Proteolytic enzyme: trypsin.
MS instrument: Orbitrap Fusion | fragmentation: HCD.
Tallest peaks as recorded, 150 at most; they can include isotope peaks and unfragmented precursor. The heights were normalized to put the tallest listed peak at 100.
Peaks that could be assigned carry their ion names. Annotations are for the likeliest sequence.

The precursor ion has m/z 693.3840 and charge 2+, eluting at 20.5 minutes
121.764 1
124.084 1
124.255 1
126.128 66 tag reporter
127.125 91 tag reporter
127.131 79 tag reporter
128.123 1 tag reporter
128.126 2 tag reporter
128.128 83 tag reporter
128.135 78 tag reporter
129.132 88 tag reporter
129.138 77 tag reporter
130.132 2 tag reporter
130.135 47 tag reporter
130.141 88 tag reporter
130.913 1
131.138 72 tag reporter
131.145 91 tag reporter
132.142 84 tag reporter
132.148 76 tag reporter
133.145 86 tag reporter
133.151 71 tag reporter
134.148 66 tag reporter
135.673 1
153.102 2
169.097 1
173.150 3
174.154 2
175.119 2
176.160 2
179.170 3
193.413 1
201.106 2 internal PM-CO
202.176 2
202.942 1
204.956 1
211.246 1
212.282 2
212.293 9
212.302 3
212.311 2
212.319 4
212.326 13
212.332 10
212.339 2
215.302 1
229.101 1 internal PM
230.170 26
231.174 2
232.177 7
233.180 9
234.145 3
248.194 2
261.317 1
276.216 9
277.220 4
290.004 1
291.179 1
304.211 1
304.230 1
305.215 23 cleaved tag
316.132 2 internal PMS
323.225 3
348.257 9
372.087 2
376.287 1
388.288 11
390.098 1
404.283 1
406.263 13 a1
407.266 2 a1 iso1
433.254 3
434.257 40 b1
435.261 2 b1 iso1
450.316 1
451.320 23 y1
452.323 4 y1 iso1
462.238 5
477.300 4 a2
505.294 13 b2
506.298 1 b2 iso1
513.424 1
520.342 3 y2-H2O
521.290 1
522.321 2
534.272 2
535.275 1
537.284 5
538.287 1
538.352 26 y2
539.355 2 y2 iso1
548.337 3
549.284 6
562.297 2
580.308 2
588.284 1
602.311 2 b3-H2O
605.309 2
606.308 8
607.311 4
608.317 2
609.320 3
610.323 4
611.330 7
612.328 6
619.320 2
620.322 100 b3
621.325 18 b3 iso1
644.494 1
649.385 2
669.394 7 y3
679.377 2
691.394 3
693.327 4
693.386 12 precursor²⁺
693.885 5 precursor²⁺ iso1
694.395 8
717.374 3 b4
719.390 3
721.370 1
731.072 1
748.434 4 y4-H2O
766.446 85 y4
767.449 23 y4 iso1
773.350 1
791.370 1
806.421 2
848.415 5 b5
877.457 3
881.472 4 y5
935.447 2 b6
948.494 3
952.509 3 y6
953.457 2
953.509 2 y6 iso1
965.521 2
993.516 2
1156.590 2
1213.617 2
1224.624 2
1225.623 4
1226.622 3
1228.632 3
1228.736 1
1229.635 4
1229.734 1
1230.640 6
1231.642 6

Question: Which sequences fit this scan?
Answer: [+304.2071]-EADPMSK[+304.2071], probability 99%

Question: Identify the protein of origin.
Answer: Synaptobrevin homolog YKT6 (Ykt6, Q5EGY4), residues 135 to 141.

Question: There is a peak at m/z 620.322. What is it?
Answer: That's b3 at m/z 620.322, in other words the first 3 residues (EAD), charge 1+.